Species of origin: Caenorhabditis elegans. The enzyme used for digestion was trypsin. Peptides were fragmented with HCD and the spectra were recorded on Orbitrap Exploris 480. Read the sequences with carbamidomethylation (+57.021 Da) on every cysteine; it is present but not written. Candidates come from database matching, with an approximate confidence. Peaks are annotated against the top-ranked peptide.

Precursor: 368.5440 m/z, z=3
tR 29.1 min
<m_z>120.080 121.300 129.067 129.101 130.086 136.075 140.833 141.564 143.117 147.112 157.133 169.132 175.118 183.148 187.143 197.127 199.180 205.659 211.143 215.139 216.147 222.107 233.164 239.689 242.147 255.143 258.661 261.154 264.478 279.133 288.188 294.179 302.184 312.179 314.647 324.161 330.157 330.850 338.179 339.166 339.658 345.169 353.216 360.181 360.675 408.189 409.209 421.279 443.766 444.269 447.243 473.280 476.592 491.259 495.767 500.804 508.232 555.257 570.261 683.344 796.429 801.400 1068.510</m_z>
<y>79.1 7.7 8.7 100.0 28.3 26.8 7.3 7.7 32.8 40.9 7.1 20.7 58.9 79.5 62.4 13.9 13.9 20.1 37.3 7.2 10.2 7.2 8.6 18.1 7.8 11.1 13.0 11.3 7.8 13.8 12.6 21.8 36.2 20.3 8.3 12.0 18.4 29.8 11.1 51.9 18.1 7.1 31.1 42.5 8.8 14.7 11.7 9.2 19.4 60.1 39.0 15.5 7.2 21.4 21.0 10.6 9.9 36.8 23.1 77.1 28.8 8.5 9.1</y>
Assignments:
175.118 → y1 +R
312.179 → y2 +H
570.261 → y4 +EE
683.344 → y5 +I
796.429 → y6 +I
447.243 → y7++ +P
495.767 → y8++ +P
330.850 → y8+++
211.143 → b2 +LP
421.279 → b4 +PI
183.148 → a2
ID: LPPIIEEHR
How sure: 99%
Chemical formula: C50H82N14O14 | Theoretical neutral mass: 1102.6135 Da | Intensity explained: 28% | Cleavages seen: 7 of 8 | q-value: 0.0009 | Taxon: Caenorhabditis elegans | Precursor neutral mass: 1102.610 Da | Order not shown by the fragments: none